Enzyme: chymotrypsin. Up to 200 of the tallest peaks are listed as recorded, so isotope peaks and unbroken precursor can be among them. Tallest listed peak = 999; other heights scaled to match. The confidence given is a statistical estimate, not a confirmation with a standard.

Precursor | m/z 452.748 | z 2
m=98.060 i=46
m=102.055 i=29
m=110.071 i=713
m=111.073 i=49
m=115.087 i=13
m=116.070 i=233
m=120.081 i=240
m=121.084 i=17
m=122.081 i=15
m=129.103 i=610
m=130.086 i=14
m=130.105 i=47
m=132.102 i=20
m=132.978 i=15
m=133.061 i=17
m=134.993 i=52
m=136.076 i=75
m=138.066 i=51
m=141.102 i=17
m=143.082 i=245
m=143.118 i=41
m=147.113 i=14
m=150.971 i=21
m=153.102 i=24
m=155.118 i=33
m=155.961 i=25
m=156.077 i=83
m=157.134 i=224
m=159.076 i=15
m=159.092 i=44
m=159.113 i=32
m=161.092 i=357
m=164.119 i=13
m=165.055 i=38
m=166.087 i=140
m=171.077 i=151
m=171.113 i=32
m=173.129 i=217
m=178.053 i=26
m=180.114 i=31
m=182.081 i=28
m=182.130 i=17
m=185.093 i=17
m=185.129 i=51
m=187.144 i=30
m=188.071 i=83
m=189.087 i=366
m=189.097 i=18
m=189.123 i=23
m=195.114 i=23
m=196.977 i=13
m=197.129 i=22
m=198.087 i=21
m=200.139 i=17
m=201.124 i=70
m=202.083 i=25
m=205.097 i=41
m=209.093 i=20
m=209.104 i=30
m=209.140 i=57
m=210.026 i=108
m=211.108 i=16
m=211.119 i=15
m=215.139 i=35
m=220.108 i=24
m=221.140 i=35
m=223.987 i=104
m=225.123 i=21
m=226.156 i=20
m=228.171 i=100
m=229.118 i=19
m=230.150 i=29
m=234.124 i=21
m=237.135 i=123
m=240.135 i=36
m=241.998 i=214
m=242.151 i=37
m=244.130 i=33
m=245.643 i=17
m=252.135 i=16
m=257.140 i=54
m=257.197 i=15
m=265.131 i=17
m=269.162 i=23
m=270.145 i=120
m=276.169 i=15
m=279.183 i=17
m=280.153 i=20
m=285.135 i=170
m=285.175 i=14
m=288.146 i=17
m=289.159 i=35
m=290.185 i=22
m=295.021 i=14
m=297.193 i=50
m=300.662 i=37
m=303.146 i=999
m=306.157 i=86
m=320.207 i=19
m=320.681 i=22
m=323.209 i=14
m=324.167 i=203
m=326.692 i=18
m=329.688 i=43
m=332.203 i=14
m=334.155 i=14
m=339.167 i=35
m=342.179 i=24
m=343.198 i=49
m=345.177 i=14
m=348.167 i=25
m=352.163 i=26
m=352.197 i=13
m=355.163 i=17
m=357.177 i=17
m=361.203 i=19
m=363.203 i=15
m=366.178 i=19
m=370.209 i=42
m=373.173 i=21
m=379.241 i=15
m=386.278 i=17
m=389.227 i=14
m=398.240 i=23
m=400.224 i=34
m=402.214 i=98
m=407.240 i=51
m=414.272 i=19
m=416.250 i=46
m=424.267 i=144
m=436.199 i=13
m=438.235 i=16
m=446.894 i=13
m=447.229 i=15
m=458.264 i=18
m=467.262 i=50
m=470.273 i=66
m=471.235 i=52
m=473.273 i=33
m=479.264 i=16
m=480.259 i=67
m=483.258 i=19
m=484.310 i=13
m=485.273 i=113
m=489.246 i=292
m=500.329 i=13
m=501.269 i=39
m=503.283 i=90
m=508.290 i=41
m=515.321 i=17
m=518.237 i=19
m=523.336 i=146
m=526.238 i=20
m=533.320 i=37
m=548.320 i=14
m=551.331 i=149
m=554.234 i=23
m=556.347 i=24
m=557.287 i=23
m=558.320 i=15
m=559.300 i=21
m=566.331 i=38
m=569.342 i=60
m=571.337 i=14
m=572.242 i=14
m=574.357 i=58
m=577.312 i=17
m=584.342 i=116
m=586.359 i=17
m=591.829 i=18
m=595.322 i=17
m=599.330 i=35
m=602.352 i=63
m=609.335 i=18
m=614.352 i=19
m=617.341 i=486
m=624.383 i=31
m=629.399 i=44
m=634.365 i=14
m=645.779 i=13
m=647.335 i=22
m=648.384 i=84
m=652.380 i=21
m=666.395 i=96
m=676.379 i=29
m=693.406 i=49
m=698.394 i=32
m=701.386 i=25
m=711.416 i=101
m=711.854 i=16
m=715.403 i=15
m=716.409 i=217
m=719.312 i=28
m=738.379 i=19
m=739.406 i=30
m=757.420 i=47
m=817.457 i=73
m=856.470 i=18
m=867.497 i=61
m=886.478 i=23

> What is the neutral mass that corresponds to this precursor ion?
Take the m/z, subtract 1.00728, multiply what remains by 2, and you get 903.481 Da.

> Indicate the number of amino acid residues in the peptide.
Number of residues: 8.

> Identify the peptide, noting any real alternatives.
STVKSVHF [0.99]

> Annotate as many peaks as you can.
110.07: imm. H, 120.08: imm. F, 121.08: imm. F+i, 161.09: a2, 166.09: y1, 171.08: b2-H2O, 173.13: TV-CO internal, 189.09: b2, 201.12: TV internal, 209.14: VH-CO internal, 228.17: VK internal, 237.14: VH internal, 270.15: b3-H2O, 285.14: y2-H2O, 300.66: y5-NH3^2, 303.15: y2, 306.16: SVH-H2O internal, 324.17: SVH internal, 361.20: b7-H2O^2, 370.21: b7^2, 398.24: b4-H2O, 400.22: y7-H2O^2, 402.21: y3, 414.27: VKSV internal, 416.25: b4, 471.24: y4-H2O, 485.27: b5-H2O, 489.25: y4, 503.28: b5, 574.36: a6, 584.34: b6-H2O, 599.33: y5-H2O, 602.35: b6, 617.34: y5, 698.39: y6-H2O, 711.42: a7, 716.41: y6, 739.41: b7, 817.46: y7

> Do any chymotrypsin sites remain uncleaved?
Missed sites: 0.

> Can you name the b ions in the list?
b2, b4, b5, b6 and b7.

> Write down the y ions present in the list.
y1, y2, y3, y4, y5, y6 and y7.